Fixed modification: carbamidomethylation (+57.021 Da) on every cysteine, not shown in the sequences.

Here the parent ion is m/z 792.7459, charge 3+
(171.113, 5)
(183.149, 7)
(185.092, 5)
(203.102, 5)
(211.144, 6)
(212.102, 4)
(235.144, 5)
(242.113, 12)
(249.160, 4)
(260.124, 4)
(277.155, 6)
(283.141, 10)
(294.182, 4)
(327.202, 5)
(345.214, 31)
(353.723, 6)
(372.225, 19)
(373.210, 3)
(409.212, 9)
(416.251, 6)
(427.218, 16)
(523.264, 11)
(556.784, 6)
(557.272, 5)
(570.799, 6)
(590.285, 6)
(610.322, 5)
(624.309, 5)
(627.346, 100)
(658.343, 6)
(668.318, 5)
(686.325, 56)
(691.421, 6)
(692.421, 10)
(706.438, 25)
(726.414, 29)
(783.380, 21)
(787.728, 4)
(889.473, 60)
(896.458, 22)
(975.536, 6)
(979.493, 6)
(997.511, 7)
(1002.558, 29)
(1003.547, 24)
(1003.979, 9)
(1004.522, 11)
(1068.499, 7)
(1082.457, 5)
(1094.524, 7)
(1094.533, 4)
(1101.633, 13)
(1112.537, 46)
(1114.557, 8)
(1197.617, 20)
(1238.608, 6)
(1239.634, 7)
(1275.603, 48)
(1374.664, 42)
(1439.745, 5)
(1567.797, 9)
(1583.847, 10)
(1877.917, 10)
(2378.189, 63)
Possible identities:
* HTAVNYPLTDYVLYVPNAPTK, secure, 99%
Elemental formula: C111H166N26O32; Error: -0.1 ppm; Matched intensity: 64%; Backbone bonds with an ion: 13 of 20; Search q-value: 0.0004; Precursor neutral mass: 2375.216 Da; Order taken from the database: H1-N5, P16-N17, P19-K21
Peak annotations:
y3: 345.214
y4: 416.251
y6: 627.346
y7: 726.414
y8: 889.473
y9: 1002.558
y10: 1101.633
b5: 523.264
b6: 686.325
b7: 783.380
b8: 896.458
b9: 997.511
b10: 1112.537
b11: 1275.603
b12: 1374.664
y3-H2O: 327.202
y6-NH3: 610.322
b6-H2O: 668.318
b9-H2O: 979.493
b10-H2O: 1094.524
internal AV: 171.113
internal PL-CO: 183.149
internal PL: 211.144
internal PN: 212.102
internal LY-CO: 249.160
internal LY: 277.155
internal PNA: 283.141
internal PLTD: 427.218
internal PLTDY: 590.285

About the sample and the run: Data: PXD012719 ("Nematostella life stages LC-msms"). The material is from Nematostella vectensis. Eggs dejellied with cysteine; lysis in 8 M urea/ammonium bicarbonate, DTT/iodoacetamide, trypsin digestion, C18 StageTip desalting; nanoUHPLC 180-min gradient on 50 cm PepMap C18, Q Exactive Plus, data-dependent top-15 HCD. Protease: trypsin. Processing: isotope clusters collapsed and converted to charge 1; other peaks left as measured.